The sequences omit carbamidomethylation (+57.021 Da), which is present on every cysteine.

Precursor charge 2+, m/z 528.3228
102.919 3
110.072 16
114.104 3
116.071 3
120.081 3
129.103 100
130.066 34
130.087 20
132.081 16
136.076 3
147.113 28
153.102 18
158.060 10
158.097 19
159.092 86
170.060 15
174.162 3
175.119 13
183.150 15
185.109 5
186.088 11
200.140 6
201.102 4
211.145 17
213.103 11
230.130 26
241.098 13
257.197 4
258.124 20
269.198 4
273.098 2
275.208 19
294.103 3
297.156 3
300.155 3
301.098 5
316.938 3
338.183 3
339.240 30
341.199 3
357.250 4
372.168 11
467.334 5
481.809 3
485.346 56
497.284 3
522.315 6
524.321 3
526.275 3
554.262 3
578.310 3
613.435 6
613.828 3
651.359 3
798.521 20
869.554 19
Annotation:
* 147.113 = y1 +K
* 275.208 = y2 +K
* 485.346 = y4 +PL
* 613.435 = y5 +K
* 798.521 = y7 +NA
* 869.554 = y8 +A
* 258.124 = b2 +WA
* 372.168 = b3 +N
* 129.103 = y1-H2O
* 130.087 = y1-NH3
* 257.197 = y2-H2O
* 467.334 = y4-H2O
* 230.130 = a2
* 183.150 = int(PL-CO)
* 186.088 = int(AN)
* 200.140 = int(AK)
* 211.145 = int(PL)
* 339.240 = int(KPL)
* 159.092 = imm. W
Proposed peptide: WANAKPLKK - 0.99
Mods: none
Theoretical neutral mass: 1054.6287 Da
Precursor error: +2.2 ppm
Explained intensity: 66%
Bonds covered: 7 of 8
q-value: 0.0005
Protein match: Hyaluronan/mRNA-binding protein domain-containing protein (NCU00225, Q7RZY6)
Protein's organism: Neurospora crassa
Neutral mass: 1054.631 Da
Residues whose order the peaks leave open: P6-L7

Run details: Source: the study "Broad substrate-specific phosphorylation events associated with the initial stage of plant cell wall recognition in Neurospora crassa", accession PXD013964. The sample under study is from Neurospora crassa. Enzyme: trypsin. Run on Q Exactive.